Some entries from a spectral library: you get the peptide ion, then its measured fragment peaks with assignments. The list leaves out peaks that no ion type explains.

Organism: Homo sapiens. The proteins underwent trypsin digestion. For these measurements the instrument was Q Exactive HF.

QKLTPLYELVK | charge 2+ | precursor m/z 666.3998
(101.071 68) <a1>
(102.056 77) <Imm-E>
(129.102 999) <y1-H2O>
(130.086 159) <y1-NH3>
(136.076 193) <Imm-Y>
(147.113 310) <y1>
(185.165 317) <int. LV-CO>
(213.160 57) <int. LV>
(239.150 455) <b2-H2O>
(240.133 451) <b2-NH3>
(246.180 106) <y2>
(352.233 45) <b3-H2O>
(353.219 160) <b3-NH3>
(359.265 55) <y3>
(370.247 144) <b3>
(454.265 252) <b4-NH3>
(503.251 138) <int. PLYE>
(616.335 187) <int. PLYEL>
(651.372 132) <y5>
(657.397 350) <parent-H2O(2+)>
(715.402 76) <int. PLYELV>
(861.509 992) <y7>
(962.558 325) <y8>
(1075.641 480) <y9>
(1167.677 75) <b10-H2O>
Est. probability: 0.99

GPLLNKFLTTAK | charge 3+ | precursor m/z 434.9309
(120.081 469) <Imm-F>
(127.087 999) <a2>
(129.102 568) <y1-H2O>
(130.087 173) <y1-NH3>
(147.113 267) <y1>
(155.081 737) <b2>
(183.149 90) <int. PL-CO>
(199.180 498) <int. LL-CO>
(200.139 55) <y2-H2O>
(211.145 50) <int. PL>
(218.150 206) <y2>
(227.176 166) <int. LL>
(228.134 53) <int. LN>
(240.171 64) <a3>
(243.144 87) <int. NK>
(268.164 90) <b3>
(319.198 179) <y3>
(420.243 393) <y4>
(461.771 166) <y8(2+)>
(515.318 59) <y5-H2O>
(518.313 93) <y9(2+)>
(533.329 322) <y5>
(574.855 205) <y10(2+)>
(680.401 406) <y6>
(808.490 59) <y7>
(922.534 160) <y8>
Est. probability: 0.99

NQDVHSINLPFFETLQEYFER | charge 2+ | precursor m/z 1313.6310
(243.108 84) <b2>
(358.135 163) <b3>
(429.210 34) <a4>
(451.228 47) <y3>
(452.225 43) <int. HSIN>
(457.203 95) <b4>
(577.235 37) <b5-NH3>
(594.262 224) <b5>
(614.292 86) <y4>
(653.303 27) <a6>
(663.286 77) <b6-H2O>
(664.271 42) <b6-NH3>
(681.295 217) <b6>
(743.331 49) <y5>
(766.381 35) <a7>
(776.365 186) <b7-H2O>
(794.375 141) <b7>
(871.392 87) <y6>
(891.392 47) <b8-NH3>
(908.419 228) <b8>
(984.464 48) <y7>
(993.513 64) <a9>
(1003.490 47) <b9-H2O>
(1004.487 95) <b9-NH3>
(1021.503 359) <b9>
(1077.022 45) <y17-NH3(2+)>
(1085.530 233) <y8>
(1135.057 37) <y18(2+)>
(1214.564 71) <y9>
(1248.595 19) <b11-NH3>
(1304.622 46) <parent-H2O(2+)>
(1305.125 219) <parent-NH3(2+)>
(1361.648 73) <y10>
(1508.690 40) <y11>
(1509.706 41) <y11 13C>
(1588.728 40) <y12-NH3>
(1605.757 999) <y12>
(1718.848 156) <y13>
(1815.839 33) <y14-NH3>
(1832.892 386) <y14>
(1945.971 175) <y15>
(2033.000 276) <y16>
(2170.071 107) <y17>
Est. probability: 0.99

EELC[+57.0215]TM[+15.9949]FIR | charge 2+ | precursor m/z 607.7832
(84.045 155) <Imm-E-H2O>
(86.097 999) <Imm-L/I>
(102.056 130) <a1>
(120.081 199) <Imm-F>
(133.043 349) <Imm-C(cam)>
(175.119 493) <y1>
(231.097 341) <a2>
(241.081 215) <b2-H2O>
(259.093 462) <b2>
(274.122 94) <int. LC[+57.0215]>
(288.204 140) <y2>
(354.167 174) <b3-H2O>
(422.198 84) <y6(2+)>
(435.273 256) <y3>
(518.306 145) <y4-CH4SO>
(582.307 249) <y4>
(619.358 374) <y5-CH4SO>
(683.356 655) <y5>
(779.386 535) <y6-CH4SO>
(826.352 162) <y6-NH3>
(843.388 534) <y6>
(892.470 288) <y7-CH4SO>
(956.467 239) <y7>
Est. probability: 0.99